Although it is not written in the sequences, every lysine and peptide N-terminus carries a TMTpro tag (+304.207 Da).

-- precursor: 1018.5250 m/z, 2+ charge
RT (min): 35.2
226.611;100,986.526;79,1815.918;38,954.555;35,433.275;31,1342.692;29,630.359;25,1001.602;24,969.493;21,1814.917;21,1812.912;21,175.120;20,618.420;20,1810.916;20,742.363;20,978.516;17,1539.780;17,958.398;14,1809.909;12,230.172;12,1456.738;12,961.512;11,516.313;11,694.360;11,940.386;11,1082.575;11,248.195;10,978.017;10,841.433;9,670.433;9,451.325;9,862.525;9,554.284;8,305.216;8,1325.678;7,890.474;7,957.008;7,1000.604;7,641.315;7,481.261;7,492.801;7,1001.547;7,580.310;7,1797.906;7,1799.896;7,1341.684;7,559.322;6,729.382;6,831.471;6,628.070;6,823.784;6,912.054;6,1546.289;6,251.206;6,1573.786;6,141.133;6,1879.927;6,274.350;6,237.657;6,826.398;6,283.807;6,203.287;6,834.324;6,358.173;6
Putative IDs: {"QM[Oxidation]NPYIQVTSHQNR": 0.99}
Mods: oxidation on M2 | Elemental formula: C80[13C]7H139N25[15N]2O27S | Monoisotopic mass: 2035.0230 Da | Precursor mass error: +6.1 ppm | Explained intensity: 37% | Protein match: Ubiquitin-like modifier-activating enzyme 1 (Uba1, Q02053) | Location: 538-551 | Species: Mus musculus
Assigned peaks:
175.120	y1
554.284	y4
641.315	y5
742.363	y6
841.433	y7
969.493	y8
1082.575	y9
1342.692	y11
1456.738	y12
433.275	b1
580.310	b2
694.360	b3
1325.678	y11-NH3
1539.780	y13-CH4SO
516.313	b2-CH4SO
630.359	b3-CH4SO
890.474	b5-CH4SO
986.526	parent-CH4SO²⁺
305.216	whole tag

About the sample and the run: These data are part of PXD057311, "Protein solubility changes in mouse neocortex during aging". Sample organism: Mus musculus. The study examines how protein solubility changes in mouse neocortex during aging, profiling the insoluble proteome (insolubilome) as a readout of proteostasis. Neocortex tissue fractions from mice of different ages were labelled with 18-plex TMT, pooled and fractionated, so every run contains all conditions. Sample details: run type: fraction series; material: neocortex; fraction: basic pH fraction 64. Digestion: trypsin. Acquisition details: instrument Orbitrap Exploris 480, fragmentation HCD.